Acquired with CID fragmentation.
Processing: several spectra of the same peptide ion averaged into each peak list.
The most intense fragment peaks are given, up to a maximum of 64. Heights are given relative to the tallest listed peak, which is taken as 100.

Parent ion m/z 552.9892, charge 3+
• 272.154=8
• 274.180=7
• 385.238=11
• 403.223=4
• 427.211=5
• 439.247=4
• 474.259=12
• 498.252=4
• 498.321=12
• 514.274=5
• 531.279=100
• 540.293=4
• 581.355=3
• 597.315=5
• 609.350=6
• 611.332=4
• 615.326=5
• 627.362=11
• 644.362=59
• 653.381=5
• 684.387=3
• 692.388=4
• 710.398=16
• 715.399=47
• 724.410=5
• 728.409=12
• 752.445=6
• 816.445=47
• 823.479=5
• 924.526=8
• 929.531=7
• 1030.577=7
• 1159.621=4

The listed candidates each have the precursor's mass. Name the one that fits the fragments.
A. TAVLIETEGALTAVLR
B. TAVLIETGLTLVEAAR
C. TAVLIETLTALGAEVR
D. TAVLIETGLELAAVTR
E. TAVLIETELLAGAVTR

The answer is TAVLIETLTALGAEVR, option C.

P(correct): 99%
Fragment ions: 272.154 (b(3)), 274.180 (y(2)), 385.238 (b(4)), 403.223 (y(3)), 474.259 (y(4)), 498.321 (b(5)), 531.279 (y(5)), 609.350 (b(6)-H2O), 627.362 (b(6)), 644.362 (y(6)), 684.387 (y(13)-H2O^2), 710.398 (b(7)-H2O), 715.399 (y(7)), 728.409 (b(7)), 816.445 (y(8)), 823.479 (b(8)-H2O), 924.526 (b(9)-H2O), 929.531 (y(9)), 1030.577 (y(10)), 1159.621 (y(11))